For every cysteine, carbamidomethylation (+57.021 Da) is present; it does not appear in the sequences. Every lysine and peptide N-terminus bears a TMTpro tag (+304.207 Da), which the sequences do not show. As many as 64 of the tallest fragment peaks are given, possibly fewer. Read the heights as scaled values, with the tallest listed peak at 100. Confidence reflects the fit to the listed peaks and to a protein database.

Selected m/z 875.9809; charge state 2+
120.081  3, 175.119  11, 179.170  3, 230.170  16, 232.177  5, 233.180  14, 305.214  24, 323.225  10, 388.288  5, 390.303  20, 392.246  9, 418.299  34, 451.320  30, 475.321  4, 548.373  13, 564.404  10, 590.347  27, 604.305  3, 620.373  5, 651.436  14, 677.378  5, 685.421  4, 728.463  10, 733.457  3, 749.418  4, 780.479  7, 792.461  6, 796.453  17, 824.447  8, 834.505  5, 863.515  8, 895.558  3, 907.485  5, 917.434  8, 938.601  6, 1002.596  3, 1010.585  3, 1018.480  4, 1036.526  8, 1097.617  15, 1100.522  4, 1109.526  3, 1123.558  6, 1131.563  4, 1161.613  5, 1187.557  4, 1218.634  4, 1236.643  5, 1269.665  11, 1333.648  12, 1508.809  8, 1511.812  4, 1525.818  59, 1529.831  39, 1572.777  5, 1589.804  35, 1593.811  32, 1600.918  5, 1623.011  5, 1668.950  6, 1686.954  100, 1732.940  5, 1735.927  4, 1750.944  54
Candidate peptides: {"IGDSFM[Oxidation]ESLK": 0.99}
Modifications: oxidation on M6
Theoretical neutral mass: 1749.9468 Da
Protein match: Calponin (CNN1, A0A9F2NI02)
Position in protein: 46-55
Protein's organism: Python bivittatus
Order not fixed by the main ion series: none
Assignments: 451.320 [y1 +K], 564.404 [y2 +L], 651.436 [y3 +S], 780.479 [y4 +E], 1161.613 [y7 +SFM[Oxidation]], 418.299 [b1 +I], 475.321 [b2 +G], 590.347 [b3 +D], 677.378 [b4 +S], 824.447 [b5 +F], 1100.522 [b7 +M[Oxidation]E], 1187.557 [b8 +S], 863.515 [y5-64], 1010.585 [y6-64], 1097.617 [y7-64], 1269.665 [y9-64], 907.485 [b6-64], 1036.526 [b7-64], 1123.558 [b8-64], 1236.643 [b9-64], 390.303 [a1], 796.453 [a5], 1750.944 [precursor], 120.081 [F immonium], 305.214 [tag ion]

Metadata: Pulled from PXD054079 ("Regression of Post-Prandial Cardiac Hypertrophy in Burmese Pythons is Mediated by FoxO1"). The material is from Python bivittatus. Recorded for this sample: material: heart ventricle tissue; mixed: pooled feeding timepoints (TMT multiplex). Cleaved with trypsin. Acquired on Q Exactive HF-X. Peaks come from MaxQuant's processed lists, in which most multiply charged fragments are given as 1+.